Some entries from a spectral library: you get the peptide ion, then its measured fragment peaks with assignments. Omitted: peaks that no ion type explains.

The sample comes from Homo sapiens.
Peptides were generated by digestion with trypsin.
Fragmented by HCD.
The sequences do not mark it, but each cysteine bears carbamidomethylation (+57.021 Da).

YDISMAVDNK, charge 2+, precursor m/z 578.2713
129.102 ... 39 = y1-H2O
130.086 ... 13 = y1-NH3
136.075 ... 100 = Y immonium
147.113 ... 18 = y1
201.123 ... 9 = internal IS
219.079 ... 5 = internal SM
244.128 ... 6 = y2-NH3
251.102 ... 29 = a2
261.155 ... 32 = y2
279.097 ... 52 = b2
290.116 ... 11 = internal SMA
376.182 ... 20 = y3
475.250 ... 14 = y4
546.287 ... 23 = y5
677.327 ... 17 = y6
764.358 ... 55 = y7
877.442 ... 25 = y8
992.468 ... 10 = y9
Confidence: almost certain

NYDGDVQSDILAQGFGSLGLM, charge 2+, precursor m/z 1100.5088
120.081 ... 100 = F immonium
136.076 ... 37 = Y immonium
143.118 ... 58 = internal LG-CO
150.058 ... 93 = y1
171.113 ... 53 = internal LG
205.097 ... 27 = internal GF
250.118 ... 75 = a2
258.145 ... 31 = internal GSL
263.142 ... 65 = y2
278.113 ... 83 = b2
284.197 ... 35 = internal LGL
315.167 ... 39 = internal VQS
320.163 ... 29 = y3
433.251 ... 32 = y4
565.188 ... 65 = b5
647.227 ... 31 = b6-NH3
664.255 ... 67 = b6
781.392 ... 43 = y8
792.313 ... 42 = b7
909.448 ... 36 = y9
980.492 ... 29 = y10
994.369 ... 49 = b9
1090.423 ... 26 = b10-NH3
1107.460 ... 58 = b10
1203.520 ... 27 = b11-NH3
1220.546 ... 41 = b11
Confidence: almost certain

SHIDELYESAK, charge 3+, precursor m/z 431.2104
102.055 ... 17 = E immonium
110.071 ... 18 = H immonium
129.102 ... 66 = y1-H2O
130.086 ... 27 = y1-NH3
136.076 ... 100 = Y immonium
147.113 ... 50 = y1
159.076 ... 12 = internal SA
201.123 ... 8 = y2-NH3
218.150 ... 14 = y2
225.098 ... 40 = b2
293.113 ... 8 = internal YE
305.182 ... 31 = y3
338.181 ... 19 = b3
416.213 ... 17 = y4-H2O
434.224 ... 33 = y4
453.208 ... 24 = b4
554.256 ... 11 = a5
582.250 ... 50 = b5
597.288 ... 50 = y5
695.336 ... 15 = b6
Confidence: almost certain

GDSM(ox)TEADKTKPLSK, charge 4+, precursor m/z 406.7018
102.055 ... 17 = E immonium
129.102 ... 100 = y1-H2O
130.086 ... 24 = y1-NH3
145.061 ... 40 = a2
147.113 ... 38 = y1
173.056 ... 43 = b2
203.103 ... 16 = internal TE-CO
222.645 ... 39 = y4(2+)
231.097 ... 22 = internal TE
234.145 ... 46 = y2
235.075 ... 21 = internal SM(ox)
401.264 ... 14 = y7(2+)
444.283 ... 57 = y4
458.775 ... 17 = y8(2+)
494.297 ... 37 = y9(2+)
549.809 ... 18 = y10-H2O(2+)
558.816 ... 47 = y10(2+)
600.333 ... 35 = y11-H2O(2+)
609.339 ... 74 = y11(2+)
673.418 ... 22 = y6
Confidence: almost certain